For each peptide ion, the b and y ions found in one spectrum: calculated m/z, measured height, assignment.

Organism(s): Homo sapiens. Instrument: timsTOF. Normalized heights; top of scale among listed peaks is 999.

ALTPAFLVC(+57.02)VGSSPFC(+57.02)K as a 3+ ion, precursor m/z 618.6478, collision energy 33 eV
- 286.176 | 862 (b_3),
- 454.266 | 588 (b_5),
- 551.265 | 999 (y_4),
- 601.334 | 306 (b_6),
- 638.297 | 620 (y_5),
- 714.419 | 717 (b_7),
- 782.350 | 967 (y_7),
- 881.419 | 210 (y_8),
- 973.518 | 556 (b_9),
- 1041.449 | 443 (y_9),
- 1140.518 | 370 (y_10)

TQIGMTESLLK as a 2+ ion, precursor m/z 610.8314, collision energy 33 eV
- 230.114 | 217 (b_2),
- 260.197 | 215 (y_2),
- 343.198 | 181 (b_3),
- 373.281 | 158 (y_3),
- 400.219 | 437 (b_4),
- 460.313 | 291 (y_4),
- 589.356 | 234 (y_5),
- 690.403 | 150 (y_6),
- 821.444 | 79 (y_7),
- 878.465 | 999 (y_8),
- 991.549 | 121 (y_9)

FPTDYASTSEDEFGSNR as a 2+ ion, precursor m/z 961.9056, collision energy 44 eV
- 346.176 | 297 (b_3),
- 376.194 | 425 (y_3),
- 624.266 | 322 (b_5),
- 695.304 | 258 (b_6),
- 709.326 | 354 (y_6),
- 782.336 | 999 (b_7),
- 824.353 | 226 (y_7),
- 953.396 | 142 (y_8),
- 970.415 | 258 (b_9),
- 1040.428 | 754 (y_9),
- 1299.545 | 161 (y_12)

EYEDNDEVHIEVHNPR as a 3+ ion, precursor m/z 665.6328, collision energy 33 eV
- 272.172 | 580 (y_2),
- 293.113 | 281 (b_2),
- 386.215 | 212 (y_3),
- 422.156 | 212 (b_3),
- 501.267 | 400 (y_8++),
- 523.274 | 281 (y_4),
- 550.802 | 354 (y_9++),
- 615.323 | 829 (y_10++),
- 622.342 | 134 (y_5),
- 672.836 | 400 (y_11++),
- 729.858 | 585 (y_12++),
- 751.385 | 378 (y_6),
- 787.371 | 999 (y_13++),
- 851.893 | 925 (y_14++),
- 864.469 | 580 (y_7),
- 933.424 | 410 (y_15++),
- 1001.528 | 764 (y_8),
- 1100.596 | 373 (y_9)

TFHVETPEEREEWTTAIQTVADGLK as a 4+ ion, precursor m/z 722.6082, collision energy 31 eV
- 317.218 | 373 (y_3),
- 386.182 | 492 (b_3),
- 432.245 | 671 (y_4),
- 503.282 | 723 (y_5),
- 602.351 | 663 (y_6),
- 703.398 | 731 (y_7),
- 715.341 | 306 (b_6),
- 742.836 | 149 (b_12++),
- 831.457 | 999 (y_8),
- 886.400 | 418 (b_14++),
- 936.924 | 693 (b_15++),
- 941.436 | 194 (b_8),
- 944.541 | 403 (y_9),
- 972.442 | 820 (b_16++),
- 1015.578 | 246 (y_10),
- 1028.984 | 306 (b_17++),
- 1093.013 | 500 (b_18++)

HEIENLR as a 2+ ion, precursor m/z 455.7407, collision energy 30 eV
- 288.203 | 594 (y_2),
- 402.246 | 608 (y_3),
- 531.289 | 413 (y_4),
- 623.278 | 210 (b_5),
- 644.373 | 999 (y_5),
- 736.362 | 362 (b_6),
- 773.415 | 695 (y_6)

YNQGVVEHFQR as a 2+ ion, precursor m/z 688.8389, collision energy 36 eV
- 303.178 | 999 (y_2),
- 450.246 | 986 (y_3),
- 463.194 | 818 (b_4),
- 587.305 | 117 (y_4),
- 716.347 | 739 (y_5),
- 815.416 | 545 (y_6),
- 914.484 | 441 (y_7),
- 971.506 | 337 (y_8)

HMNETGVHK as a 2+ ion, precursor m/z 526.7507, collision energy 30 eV
- 269.107 | 509 (b_2),
- 284.172 | 999 (y_2),
- 383.150 | 444 (b_3),
- 383.240 | 222 (y_3),
- 440.262 | 916 (y_4),
- 512.192 | 721 (b_4),
- 541.309 | 537 (y_5),
- 670.261 | 83 (b_6),
- 769.330 | 453 (b_7),
- 784.395 | 472 (y_7),
- 915.435 | 102 (y_8)

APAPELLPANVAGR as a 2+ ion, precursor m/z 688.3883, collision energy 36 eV
- 303.178 | 186 (y_3),
- 337.187 | 364 (b_4),
- 402.246 | 573 (y_4),
- 466.230 | 573 (b_5),
- 516.289 | 596 (y_5),
- 579.314 | 364 (b_6),
- 684.379 | 953 (y_7),
- 692.398 | 859 (b_7),
- 789.451 | 77 (b_8),
- 797.463 | 519 (y_8),
- 860.488 | 194 (b_9),
- 910.547 | 999 (y_9),
- 974.531 | 503 (b_10),
- 1039.589 | 496 (y_10),
- 1136.642 | 643 (y_11),
- 1207.679 | 519 (y_12)